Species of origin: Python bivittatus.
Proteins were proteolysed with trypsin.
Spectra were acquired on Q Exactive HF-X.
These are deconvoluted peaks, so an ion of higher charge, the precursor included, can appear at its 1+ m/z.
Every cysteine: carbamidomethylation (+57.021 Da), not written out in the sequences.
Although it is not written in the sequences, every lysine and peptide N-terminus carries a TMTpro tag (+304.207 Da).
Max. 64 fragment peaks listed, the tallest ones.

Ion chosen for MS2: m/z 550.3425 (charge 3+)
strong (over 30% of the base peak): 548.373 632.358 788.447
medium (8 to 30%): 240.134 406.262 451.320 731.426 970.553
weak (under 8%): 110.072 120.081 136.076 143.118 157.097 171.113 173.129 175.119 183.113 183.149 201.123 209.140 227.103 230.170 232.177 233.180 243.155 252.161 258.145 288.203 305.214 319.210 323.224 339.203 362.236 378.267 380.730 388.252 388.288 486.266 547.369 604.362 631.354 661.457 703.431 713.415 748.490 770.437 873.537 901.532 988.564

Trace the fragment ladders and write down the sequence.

In neutral form, the 3+ precursor at m/z 550.3425 has a mass of 1648.006 Da.

The y ladder begins at 19.018 (water plus a proton) and is read from the C-terminus:
y1 451.320: +432.302 = K(+304.21)
y2 548.373: +97.053 = P
y3 661.457: +113.084 = L/I
y4 748.490: +87.033 = S
Gap from the last y ion to MH+: 900.52 = an open gap

We read the b series from the N-terminus, starting from a proton (1.007):
b1 406.262: +405.255 = T with the terminal +304.21
b3 632.358: +226.096 = perhaps E + P (order unknown)
b4 731.426: +99.068 = V
b5 788.447: +57.021 = G
b6 901.532: +113.085 = L/I
b7 988.564: +87.032 = S
Final b -> MH+ less water: 642.44 = an open gap

Together the steps give T<226.096>VGLSLPK, with each open stretch written as its mass. L is written for L/I.

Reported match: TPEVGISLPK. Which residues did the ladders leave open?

226.096: PE, 226.095 by calculation
Total: 1648.006 Da calculated, 1648.006 Da from the precursor.

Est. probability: 99%
Ion assignments: y2 548.373, b5 788.447, b3 632.358, b1 406.262, b4 731.426, y1 451.320, b7-H2O 970.553, GIS-H2O internal 240.134, whole tag 305.214, GI-CO internal 143.118, IS-H2O internal 183.113, b7 988.564, b5-H2O 770.437, y4 748.490, a4 703.431, a3 604.362, GIS internal 258.145, y3 661.457, IS-CO internal 173.129, IS internal 201.123, b6 901.532, PE internal 227.103, GI internal 171.113, a1 378.267, b4-H2O 713.415, VG internal 157.097, a6 873.537